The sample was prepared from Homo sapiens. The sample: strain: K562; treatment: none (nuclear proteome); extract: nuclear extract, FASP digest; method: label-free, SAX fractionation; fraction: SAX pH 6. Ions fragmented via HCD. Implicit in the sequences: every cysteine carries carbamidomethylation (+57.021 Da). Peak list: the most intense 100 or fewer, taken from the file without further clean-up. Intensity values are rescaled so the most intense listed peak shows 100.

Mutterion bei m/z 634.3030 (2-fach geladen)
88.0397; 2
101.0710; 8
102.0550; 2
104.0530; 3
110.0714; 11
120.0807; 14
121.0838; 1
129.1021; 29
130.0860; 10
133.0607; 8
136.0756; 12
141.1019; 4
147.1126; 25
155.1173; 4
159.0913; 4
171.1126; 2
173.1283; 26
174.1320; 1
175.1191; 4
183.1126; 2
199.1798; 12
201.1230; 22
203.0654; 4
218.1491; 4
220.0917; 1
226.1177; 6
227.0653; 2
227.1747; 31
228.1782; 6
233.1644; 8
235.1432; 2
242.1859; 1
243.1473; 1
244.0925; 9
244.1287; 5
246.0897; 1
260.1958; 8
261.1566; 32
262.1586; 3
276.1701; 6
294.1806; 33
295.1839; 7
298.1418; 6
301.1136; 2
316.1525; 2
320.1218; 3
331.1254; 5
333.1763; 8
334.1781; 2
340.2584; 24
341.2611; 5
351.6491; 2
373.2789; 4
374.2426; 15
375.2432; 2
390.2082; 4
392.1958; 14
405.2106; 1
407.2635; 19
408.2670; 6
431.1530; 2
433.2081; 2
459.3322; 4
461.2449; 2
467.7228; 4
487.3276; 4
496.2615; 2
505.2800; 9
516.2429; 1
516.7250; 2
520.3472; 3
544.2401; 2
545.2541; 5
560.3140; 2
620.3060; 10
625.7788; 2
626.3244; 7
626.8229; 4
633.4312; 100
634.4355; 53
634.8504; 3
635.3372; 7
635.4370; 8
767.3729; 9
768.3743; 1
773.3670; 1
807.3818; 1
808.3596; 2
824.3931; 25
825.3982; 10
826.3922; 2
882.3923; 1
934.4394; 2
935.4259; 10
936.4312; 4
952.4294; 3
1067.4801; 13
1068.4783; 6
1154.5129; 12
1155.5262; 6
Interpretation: LSDQGFDLMNK
Match probability: 0.99
Molecular formula: C54H86N14O19S
Calculated monoisotopic mass: 1266.5914 Da
Intensity explained: 42%
Bonds covered: 10 of 10
Observed mass: 1266.591 Da
Ion assignments: 147.1126: y1 | 261.1566: y2 | 392.1958: y3 | 505.2800: y4 | 620.3060: y5 | 767.3729: y6 | 824.3931: y7 | 1067.4801: y9 | 1154.5129: y10 | 201.1230: b2 | 316.1525: b3 | 129.1021: y1-H2O | 130.0860: y1-NH3 | 244.1287: y2-NH3 | 934.4394: y8-H2O | 935.4259: y8-NH3 | 467.7228: y8-H2O++ | 183.1126: b2-H2O | 298.1418: b3-H2O | 173.1283: a2 | 203.0654: internal-SD | 244.0925: internal-DQ | 246.0897: internal-MN | 301.1136: internal-DQG | 320.1218: internal-GFD | 331.1254: internal-SDQ | 433.2081: internal-GFDL | 88.0397: imm D | 101.0710: imm Q | 104.0530: imm M | 120.0807: imm F | 121.0838: imm F isotope | 174.1320: a2 isotope | 262.1586: y2 isotope | 768.3743: y6 isotope | 825.3982: y7 isotope | 936.4312: y8-NH3 isotope | 1068.4783: y9 isotope | 1155.5262: y10 isotope